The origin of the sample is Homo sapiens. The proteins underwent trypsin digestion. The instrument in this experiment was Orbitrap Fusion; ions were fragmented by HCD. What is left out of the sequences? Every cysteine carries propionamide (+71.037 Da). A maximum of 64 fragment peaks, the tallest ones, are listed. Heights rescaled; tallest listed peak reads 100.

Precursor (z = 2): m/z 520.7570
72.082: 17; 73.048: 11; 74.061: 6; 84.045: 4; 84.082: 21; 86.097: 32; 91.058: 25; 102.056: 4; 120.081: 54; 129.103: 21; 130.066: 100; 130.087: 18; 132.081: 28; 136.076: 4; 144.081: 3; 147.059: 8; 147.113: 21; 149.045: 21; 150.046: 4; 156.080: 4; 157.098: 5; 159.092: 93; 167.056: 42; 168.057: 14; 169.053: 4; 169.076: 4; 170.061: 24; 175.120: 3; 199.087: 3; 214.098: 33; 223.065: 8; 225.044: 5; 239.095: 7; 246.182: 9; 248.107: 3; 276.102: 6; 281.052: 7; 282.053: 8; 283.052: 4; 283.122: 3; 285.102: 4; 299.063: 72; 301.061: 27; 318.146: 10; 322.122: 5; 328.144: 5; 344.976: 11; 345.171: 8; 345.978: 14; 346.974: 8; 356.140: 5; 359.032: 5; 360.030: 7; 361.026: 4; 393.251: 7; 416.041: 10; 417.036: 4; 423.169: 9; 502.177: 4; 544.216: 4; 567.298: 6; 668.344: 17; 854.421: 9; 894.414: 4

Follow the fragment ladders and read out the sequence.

For the precursor at m/z 520.7570 in charge state 2+, the neutral mass is 1039.499 Da.

In the y series, reading runs from the C-terminus and begins at water plus a proton (19.018):
y1 147.113: +128.095 = K
y2 246.182: +99.069 = V
y3 393.251: +147.069 = F
y4 567.298: +174.047 = C(+71.04)
y5 668.344: +101.046 = T
y6 854.421: +186.077 = W
Gap between the last y ion and the whole peptide (MH+): 186.09 = W

Match = WWTCFVK, mass (calc.) = 1039.495 Da.

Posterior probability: 99%
Identified fragments:
m/z 72.082: imm(V)
m/z 74.061: imm(T)
m/z 84.082: imm(K-NH3)
m/z 120.081: imm(F)
m/z 129.103: y(1)-H2O
m/z 130.087: y(1)-NH3
m/z 147.113: y(1)
m/z 159.092: imm(W)
m/z 246.182: y(2)
m/z 345.171: a(2)
m/z 393.251: y(3)
m/z 423.169: internal TCF
m/z 567.298: y(4)
m/z 668.344: y(5)
m/z 854.421: y(6)